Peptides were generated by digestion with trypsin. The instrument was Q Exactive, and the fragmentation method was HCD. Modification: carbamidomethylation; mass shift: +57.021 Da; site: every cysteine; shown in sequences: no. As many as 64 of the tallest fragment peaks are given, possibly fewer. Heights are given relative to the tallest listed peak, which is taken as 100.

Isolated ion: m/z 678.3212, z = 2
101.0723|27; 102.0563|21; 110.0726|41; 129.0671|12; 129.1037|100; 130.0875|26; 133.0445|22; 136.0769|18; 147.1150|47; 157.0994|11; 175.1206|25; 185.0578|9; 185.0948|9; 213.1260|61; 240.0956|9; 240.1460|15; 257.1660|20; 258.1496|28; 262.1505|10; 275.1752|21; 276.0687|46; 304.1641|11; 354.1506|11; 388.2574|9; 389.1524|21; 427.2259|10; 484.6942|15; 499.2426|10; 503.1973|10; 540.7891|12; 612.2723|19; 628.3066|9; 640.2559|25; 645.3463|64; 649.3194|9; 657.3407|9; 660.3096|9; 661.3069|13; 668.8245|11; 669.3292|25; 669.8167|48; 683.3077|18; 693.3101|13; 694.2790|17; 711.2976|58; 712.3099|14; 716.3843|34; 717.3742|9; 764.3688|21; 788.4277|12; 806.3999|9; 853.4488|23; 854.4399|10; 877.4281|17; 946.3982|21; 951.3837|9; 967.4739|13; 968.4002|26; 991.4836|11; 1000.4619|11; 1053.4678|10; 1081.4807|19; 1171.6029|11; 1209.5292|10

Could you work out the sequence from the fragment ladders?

The precursor, m/z 678.3212 with charge state 2+, has neutral mass 1354.628 Da.

y series, reading in from the C-terminus, initial value water plus a proton (19.018):
y1 147.1150: +128.0972 = K
y2 275.1752: +128.0602 = Q
y3 388.2574: +113.0822 = L/I
y5 645.3463: +257.0889 = a gap, perhaps C(+57.02) + P, or E + Q
y6 716.3843: +71.0380 = A
y7 853.4488: +137.0645 = H
y8 967.4739: +114.0251 = N
The whole peptide (MH+) lies 388.16 above the last y ion, matching an unresolved gap

b ions: N-terminus first, starting mass one proton (1.007):
b2 276.0687: +275.0614 = a gap, perhaps C(+57.02) + D
b3 389.1524: +113.0837 = L/I
b4 503.1973: +114.0449 = N
b5 640.2559: +137.0586 = H
b6 711.2976: +71.0417 = A
b? 1081.4807: +370.1831 = an unresolved gap
b? 1209.5292: +128.0485 = Q
How far from the last b ion to MH+ minus water? 128.10 = K

Together the steps give {275.0614}LNHA{257.0889}LQK, with each open stretch written as its mass. Mass does not tell L from I, so L stands for either.

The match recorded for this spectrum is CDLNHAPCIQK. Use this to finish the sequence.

275.0614 Da is C[Carbamidomethyl]D, whose residues add up to 275.058.
257.0889 Da is PC[Carbamidomethyl], whose residues add up to 257.083.
Its calculated mass is 1354.612 Da, and the precursor gives 1354.628.

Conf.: confident
Peak annotations:
147.12,y1
275.18,y2
388.26,y3
645.35,y5
716.38,y6
853.45,y7
427.23,y7++
967.47,y8
540.79,y9++
276.07,b2
389.15,b3
503.20,b4
640.26,b5
711.30,b6
484.69,b8++
1081.48,b9
1209.53,b10
129.10,y1-H2O
130.09,y1-NH3
257.17,y2-H2O
258.15,y2-NH3
694.28,b6-NH3
133.04,a1
1053.47,a9
669.82,precursor-NH3++
499.24,PCIQ internal
101.07,imm. Q
110.07,imm. H